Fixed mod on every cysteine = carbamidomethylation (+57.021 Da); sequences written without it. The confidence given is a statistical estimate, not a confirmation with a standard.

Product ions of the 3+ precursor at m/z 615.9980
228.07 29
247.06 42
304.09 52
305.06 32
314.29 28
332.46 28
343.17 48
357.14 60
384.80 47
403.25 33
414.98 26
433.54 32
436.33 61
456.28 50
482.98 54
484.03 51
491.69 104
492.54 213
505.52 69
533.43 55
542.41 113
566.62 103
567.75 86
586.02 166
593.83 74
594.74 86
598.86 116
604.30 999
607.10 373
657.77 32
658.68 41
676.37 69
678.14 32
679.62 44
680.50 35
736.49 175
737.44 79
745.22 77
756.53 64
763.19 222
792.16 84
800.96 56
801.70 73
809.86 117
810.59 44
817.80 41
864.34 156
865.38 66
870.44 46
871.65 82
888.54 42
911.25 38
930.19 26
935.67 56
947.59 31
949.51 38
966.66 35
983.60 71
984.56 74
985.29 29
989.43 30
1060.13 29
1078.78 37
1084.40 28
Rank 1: VKEPSVQE(me)ATSTSDILK [fairly high]
Molecular formula: C79H136N20O30
Mass error: -0.5 ppm
Matched intensity: 45%
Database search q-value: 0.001
Residues whose order the peaks leave open: V1-K2, P4-V6, Q7-E8, T12-K17
Ions assigned: {"604.30": "y11^2", "763.19": "y7", "736.49": "y14-H2O^2", "586.02": "b11^2", "864.34": "y8", "809.86": "y15^2", "542.41": "b10^2", "491.69": "b9^2", "594.74": "y11-H2O^2", "676.37": "y6", "865.38": "y8 isotope", "357.14": "b3", "456.28": "b8^2", "911.25": "b8", "228.07": "b2"}

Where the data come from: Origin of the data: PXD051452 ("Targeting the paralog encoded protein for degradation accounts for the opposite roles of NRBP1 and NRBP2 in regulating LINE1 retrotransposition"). This one is from Homo sapiens. The study asks how the paralogous pseudokinases NRBP1 and NRBP2 regulate LINE1 retrotransposition. Endogenous NRBP1/2 was immunoprecipitated from MCF-7 cells with an antibody recognising both proteins and compared with a normal rabbit IgG control, in three replicates, to define the interactome. CHAPS lysis, anti-NRBP1/2 or IgG immunoprecipitation on Protein G Dynabeads, 4–12% Bis-Tris gel, in-gel trypsin digestion; nanoLC C18 on LTQ Orbitrap XL (TOP5) or Orbitrap Elite (TOP25), data-dependent acquisition. Sample conditions: strain: MCF-7; material: cells; extract: immunoprecipitate, in-gel trypsin digest. Digestion of the proteins employed trypsin. Fragment m/z values are accurate only to about 0.5.